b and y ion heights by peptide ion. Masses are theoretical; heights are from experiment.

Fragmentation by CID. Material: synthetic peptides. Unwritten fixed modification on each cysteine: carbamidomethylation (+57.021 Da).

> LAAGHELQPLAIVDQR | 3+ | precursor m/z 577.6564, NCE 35
[175.119,2] [y1]
[185.128,2] [b2]
[225.627,1] [b5^2]
[256.166,5] [b3]
[259.140,2] [y4^2]
[290.148,1] [b6^2]
[303.178,24] [y2]
[315.682,9] [y5^2]
[351.201,5] [y6^2]
[407.743,3] [y7^2]
[410.719,27] [b8^2]
[418.204,32] [y3]
[450.246,3] [b5]
[456.269,100] [y8^2]
[459.246,41] [b9^2]
[515.788,100] [b10^2]
[517.273,79] [y4]
[520.298,9] [y9^2]
[551.306,100] [b11^2]
[607.848,67] [b12^2]
[630.357,67] [y5]
[641.362,7] [y11^2]
[657.382,22] [b13^2]
[692.373,7] [b7]
[701.394,78] [y6]
[709.891,5] [y12^2]
[714.896,9] [b14^2]
[738.402,2] [y13^2]
[773.920,13] [y14^2]
[778.925,4] [b15^2]
[809.439,5] [y15^2]
[814.478,4] [y7]
[820.431,55] [b8]
[911.531,18] [y8]
[1030.568,3] [b10]
[1101.605,7] [b11]

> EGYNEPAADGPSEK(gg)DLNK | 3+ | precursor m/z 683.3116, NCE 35
[522.770,2] [y8^2]
[551.280,9] [y9^2]
[593.220,1] [b5]
[608.794,5] [y10^2]
[644.312,4] [y11^2]
[728.357,100] [y13^2]
[792.879,6] [y14^2]
[832.347,1] [b8]
[849.900,5] [y15^2]
[1101.553,2] [y9]

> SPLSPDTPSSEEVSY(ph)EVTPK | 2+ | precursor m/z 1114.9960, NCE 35
[345.213,7] [y3]
[385.208,10] [b4]
[444.282,3] [y4]
[573.324,5] [y5]
[597.288,9] [b6]
[698.336,17] [b7]
[766.332,8] [y13^2]
[795.388,2] [b8]
[816.354,12] [y6]
[874.369,1] [y15^2]
[882.420,8] [b9]
[903.386,26] [y7]
[922.896,94] [y16^2]
[966.411,65] [y17^2]
[969.452,2] [b10]
[1002.454,16] [y8]
[1022.954,15] [y18^2]
[1071.480,8] [y19^2]
[1098.495,14] [b11]
[1131.497,5] [y9]
[1227.538,7] [b12]
[1260.540,4] [y10]
[1326.606,14] [b13]
[1347.572,10] [y11]
[1413.638,1] [b14]
[1434.604,14] [y12]
[1531.656,100] [y13]
[1632.704,28] [y14]
[1656.668,2] [b15]
[1747.731,5] [y15]
[1785.710,5] [b16]
[1844.784,42] [y16]
[1884.779,7] [b17]
[1931.816,4] [y17]
[1985.826,11] [b18]

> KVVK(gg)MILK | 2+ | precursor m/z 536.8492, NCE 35
[228.171,9] [b2]
[252.664,1] [y4^2]
[260.197,24] [y2]
[285.192,2] [b4^2]
[327.239,10] [b3]
[373.281,16] [y3]
[373.733,4] [y5^2]
[407.254,19] [b6^2]
[423.267,10] [y6^2]
[463.796,6] [b7^2]
[472.802,17] [y7^2]
[504.321,28] [y4]
[569.377,10] [b4]
[700.417,21] [b5]
[746.459,31] [y5]
[813.502,43] [b6]
[845.528,100] [y6]
[926.586,69] [b7]
[944.596,75] [y7]

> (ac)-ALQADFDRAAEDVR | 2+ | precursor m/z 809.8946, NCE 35
[274.187,51] [y2]
[355.198,2] [b3]
[389.214,2] [y3]
[408.720,6] [y7^2]
[426.235,2] [b4]
[539.767,13] [y9^2]
[541.262,1] [b5]
[551.270,1] [b10^2]
[589.294,2] [y5]
[615.791,7] [b11^2]
[660.331,4] [y6]
[688.330,2] [b6]
[696.829,2] [y12^2]
[722.839,1] [b13^2]
[753.371,6] [y13^2]
[803.357,1] [b7]
[816.432,1] [y7]
[931.459,1] [y8]
[959.458,3] [b8]
[1030.495,1] [b9]
[1101.532,2] [b10]
[1230.575,8] [b11]
[1345.602,100] [b12]
[1444.670,3] [b13]

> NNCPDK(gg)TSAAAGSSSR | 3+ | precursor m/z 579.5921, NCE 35
[229.093,5] [b2]
[262.151,2] [y2]
[318.159,1] [y7^2]
[349.183,9] [y3]
[353.678,1] [y8^2]
[389.124,22] [b3]
[397.194,1] [y9^2]
[436.215,17] [y4]
[447.717,2] [y10^2]
[472.698,2] [b7^2]
[493.237,100] [y5]
[516.214,5] [b8^2]
[551.733,23] [b9^2]
[564.274,44] [y6]
[568.786,4] [y11^2]
[587.251,7] [b10^2]
[601.203,5] [b5]
[622.770,46] [b11^2]
[635.311,31] [y7]
[651.281,16] [b12^2]
[674.826,20] [y13^2]
[694.797,9] [b13^2]
[706.348,10] [y8]
[738.313,3] [b14^2]
[754.842,11] [y14^2]
[781.829,2] [b15^2]
[793.380,3] [y9]
[843.341,2] [b6]
[944.389,2] [b7]

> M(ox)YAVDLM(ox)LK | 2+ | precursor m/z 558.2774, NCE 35
[260.197,3] [y2]
[311.106,47] [b2]
[318.175,5] [y5^2]
[382.143,56] [b3]
[407.232,7] [y3]
[481.212,20] [b4]
[520.316,19] [y4]
[596.238,10] [b5]
[635.343,60] [y5]
[709.323,2] [b6]
[734.412,88] [y6]
[805.449,100] [y7]
[856.358,3] [b7]
[968.512,7] [y8]
[969.442,6] [b8]